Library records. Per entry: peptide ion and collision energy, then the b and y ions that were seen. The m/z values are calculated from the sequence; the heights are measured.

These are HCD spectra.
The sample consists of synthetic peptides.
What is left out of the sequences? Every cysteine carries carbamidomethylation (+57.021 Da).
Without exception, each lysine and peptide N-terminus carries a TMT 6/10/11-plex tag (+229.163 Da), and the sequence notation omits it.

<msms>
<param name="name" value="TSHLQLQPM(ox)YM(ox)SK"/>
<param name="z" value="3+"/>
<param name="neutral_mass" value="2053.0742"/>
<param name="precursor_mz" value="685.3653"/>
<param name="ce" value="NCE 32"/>
<ms2>
  <ion mz="278.158" intensity="11" annotation="b3++"/>
  <ion mz="331.218" intensity="1" annotation="b1"/>
  <ion mz="334.700" intensity="12" annotation="b4++"/>
  <ion mz="376.276" intensity="7" annotation="y1"/>
  <ion mz="387.207" intensity="3" annotation="y4++"/>
  <ion mz="398.729" intensity="100" annotation="b5++"/>
  <ion mz="418.250" intensity="4" annotation="b2"/>
  <ion mz="455.271" intensity="40" annotation="b6++"/>
  <ion mz="460.725" intensity="3" annotation="y5++"/>
  <ion mz="463.308" intensity="23" annotation="y2"/>
  <ion mz="509.251" intensity="50" annotation="y6++"/>
  <ion mz="519.301" intensity="33" annotation="b7++"/>
  <ion mz="555.309" intensity="28" annotation="b3"/>
  <ion mz="567.827" intensity="3" annotation="b8++"/>
  <ion mz="610.343" intensity="12" annotation="y3"/>
  <ion mz="668.393" intensity="29" annotation="b4"/>
  <ion mz="750.394" intensity="1" annotation="y10++"/>
  <ion mz="773.406" intensity="16" annotation="y4"/>
  <ion mz="796.451" intensity="21" annotation="b5"/>
  <ion mz="909.536" intensity="16" annotation="b6"/>
  <ion mz="920.442" intensity="3" annotation="y5"/>
  <ion mz="1017.495" intensity="22" annotation="y6"/>
  <ion mz="1037.594" intensity="30" annotation="b7"/>
  <ion mz="1145.553" intensity="1" annotation="y7"/>
</ms2>
</msms>

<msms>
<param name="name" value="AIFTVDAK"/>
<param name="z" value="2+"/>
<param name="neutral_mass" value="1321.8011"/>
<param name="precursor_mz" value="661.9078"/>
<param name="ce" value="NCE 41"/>
<ms2>
  <ion mz="301.207" intensity="100" annotation="b1"/>
  <ion mz="376.276" intensity="26" annotation="y1"/>
  <ion mz="414.291" intensity="63" annotation="b2"/>
  <ion mz="447.313" intensity="94" annotation="y2"/>
  <ion mz="561.360" intensity="34" annotation="b3"/>
  <ion mz="562.340" intensity="32" annotation="y3"/>
  <ion mz="661.408" intensity="23" annotation="y4"/>
  <ion mz="662.407" intensity="48" annotation="b4"/>
  <ion mz="761.476" intensity="10" annotation="b5"/>
  <ion mz="762.456" intensity="21" annotation="y5"/>
  <ion mz="876.503" intensity="38" annotation="b6"/>
  <ion mz="909.524" intensity="22" annotation="y6"/>
  <ion mz="947.540" intensity="6" annotation="b7"/>
  <ion mz="1022.608" intensity="11" annotation="y7"/>
</ms2>
</msms>

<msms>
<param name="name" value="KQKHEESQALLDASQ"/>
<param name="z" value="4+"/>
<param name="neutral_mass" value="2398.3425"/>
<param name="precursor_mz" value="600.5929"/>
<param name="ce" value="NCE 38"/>
<ms2>
  <ion mz="147.076" intensity="35" annotation="y1"/>
  <ion mz="234.108" intensity="17" annotation="y2"/>
  <ion mz="294.218" intensity="2" annotation="b1++"/>
  <ion mz="403.939" intensity="2" annotation="b4+++"/>
  <ion mz="446.954" intensity="5" annotation="b5+++"/>
  <ion mz="489.968" intensity="6" annotation="b6+++"/>
  <ion mz="518.978" intensity="7" annotation="b7+++"/>
  <ion mz="536.876" intensity="1" annotation="b3++"/>
  <ion mz="561.665" intensity="49" annotation="b8+++"/>
  <ion mz="585.344" intensity="100" annotation="b9+++"/>
  <ion mz="587.428" intensity="1" annotation="b1"/>
  <ion mz="605.405" intensity="2" annotation="b4++"/>
  <ion mz="623.038" intensity="38" annotation="b10+++"/>
  <ion mz="660.733" intensity="5" annotation="b11+++"/>
  <ion mz="669.927" intensity="3" annotation="b5++"/>
  <ion mz="699.075" intensity="38" annotation="b12+++"/>
  <ion mz="722.754" intensity="2" annotation="b13+++"/>
  <ion mz="734.448" intensity="3" annotation="b6++"/>
  <ion mz="777.964" intensity="3" annotation="b7++"/>
  <ion mz="841.993" intensity="9" annotation="b8++"/>
  <ion mz="877.512" intensity="16" annotation="b9++"/>
  <ion mz="934.054" intensity="6" annotation="b10++"/>
  <ion mz="1048.109" intensity="2" annotation="b12++"/>
</ms2>
</msms>

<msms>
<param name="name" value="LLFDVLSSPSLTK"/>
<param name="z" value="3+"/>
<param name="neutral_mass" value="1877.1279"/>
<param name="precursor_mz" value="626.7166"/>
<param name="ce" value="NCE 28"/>
<ms2>
  <ion mz="376.276" intensity="26" annotation="y1"/>
  <ion mz="387.750" intensity="100" annotation="y5++"/>
  <ion mz="431.266" intensity="21" annotation="y6++"/>
  <ion mz="456.338" intensity="2" annotation="b2"/>
  <ion mz="477.323" intensity="54" annotation="y2"/>
  <ion mz="590.407" intensity="21" annotation="y3"/>
  <ion mz="677.440" intensity="23" annotation="y4"/>
  <ion mz="718.434" intensity="32" annotation="b4"/>
  <ion mz="774.492" intensity="81" annotation="y5"/>
  <ion mz="817.502" intensity="58" annotation="b5"/>
  <ion mz="861.524" intensity="11" annotation="y6"/>
  <ion mz="930.586" intensity="23" annotation="b6"/>
  <ion mz="948.556" intensity="11" annotation="y7"/>
  <ion mz="1017.618" intensity="12" annotation="b7"/>
  <ion mz="1104.650" intensity="14" annotation="b8"/>
</ms2>
</msms>

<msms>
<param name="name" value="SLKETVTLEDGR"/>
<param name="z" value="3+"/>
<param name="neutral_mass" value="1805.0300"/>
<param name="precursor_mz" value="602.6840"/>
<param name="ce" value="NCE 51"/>
<ms2>
  <ion mz="175.119" intensity="26" annotation="y1"/>
  <ion mz="232.140" intensity="100" annotation="y2"/>
  <ion mz="317.202" intensity="24" annotation="b1"/>
  <ion mz="347.167" intensity="10" annotation="y3"/>
  <ion mz="394.276" intensity="5" annotation="b3++"/>
  <ion mz="430.286" intensity="9" annotation="b2"/>
  <ion mz="458.797" intensity="16" annotation="b4++"/>
  <ion mz="476.210" intensity="2" annotation="y4"/>
  <ion mz="509.321" intensity="14" annotation="b5++"/>
  <ion mz="558.855" intensity="2" annotation="b6++"/>
  <ion mz="589.294" intensity="4" annotation="y5"/>
  <ion mz="690.342" intensity="3" annotation="y6"/>
  <ion mz="789.410" intensity="3" annotation="y7"/>
  <ion mz="890.458" intensity="3" annotation="y8"/>
  <ion mz="916.587" intensity="2" annotation="b4"/>
  <ion mz="1017.634" intensity="1" annotation="b5"/>
  <ion mz="1019.500" intensity="2" annotation="y9"/>
</ms2>
</msms>